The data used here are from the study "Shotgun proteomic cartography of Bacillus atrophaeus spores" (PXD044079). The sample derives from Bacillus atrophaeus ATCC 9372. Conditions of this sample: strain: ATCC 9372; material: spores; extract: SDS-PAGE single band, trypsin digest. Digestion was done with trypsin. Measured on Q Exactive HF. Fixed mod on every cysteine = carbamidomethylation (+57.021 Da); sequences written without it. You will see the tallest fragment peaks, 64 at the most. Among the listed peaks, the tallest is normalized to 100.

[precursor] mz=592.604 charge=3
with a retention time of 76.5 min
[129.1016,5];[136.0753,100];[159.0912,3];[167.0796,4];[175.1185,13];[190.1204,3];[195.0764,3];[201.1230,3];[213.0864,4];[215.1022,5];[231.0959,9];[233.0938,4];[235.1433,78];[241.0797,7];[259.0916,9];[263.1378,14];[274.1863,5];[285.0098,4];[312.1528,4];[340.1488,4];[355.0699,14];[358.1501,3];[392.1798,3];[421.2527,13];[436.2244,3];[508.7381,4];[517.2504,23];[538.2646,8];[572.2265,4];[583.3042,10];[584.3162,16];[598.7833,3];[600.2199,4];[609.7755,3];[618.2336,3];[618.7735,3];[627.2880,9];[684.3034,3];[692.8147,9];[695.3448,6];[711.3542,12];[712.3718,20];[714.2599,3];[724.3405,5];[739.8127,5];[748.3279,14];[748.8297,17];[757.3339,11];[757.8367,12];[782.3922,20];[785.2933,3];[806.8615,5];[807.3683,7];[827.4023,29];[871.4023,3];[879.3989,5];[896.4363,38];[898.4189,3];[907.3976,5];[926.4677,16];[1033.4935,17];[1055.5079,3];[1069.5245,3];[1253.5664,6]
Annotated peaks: y1 (175.1185); y3 (436.2244); y4 (583.3042); y5 (711.3542); y6 (782.3922); y7 (896.4363); y8 (1033.4935); y8^2+ (517.2504); y9^2+ (598.7833); y10 (1253.5664); y10^2+ (627.2880); y11^2+ (692.8147); y12^2+ (757.3339); y13^2+ (806.8615); b2 (263.1378); b3 (392.1798); y7-NH3 (879.3989); y8-NH3^2+ (508.7381); y10-NH3^2+ (618.7735); y11-NH3^2+ (684.3034); y12-H2O^2+ (748.3279); y12-NH3^2+ (748.8297); a2 (235.1433); internal GYH (358.1501); imm. Y (136.0753); y12^2+ iso1 (757.8367); y13^2+ iso1 (807.3683)
Possible sequences:
- YVEMGYHNAQFNFR [confident]
PTMs: none; Chemical formula: C81H110N22O22S; Calculated mass: 1774.7886 Da; Explained intensity: 64%; Protein match: CotJC protein (BATR1942_10415, A0ABM5LYM1); Species: Bacillus atrophaeus; Neutral mass: 1774.790 Da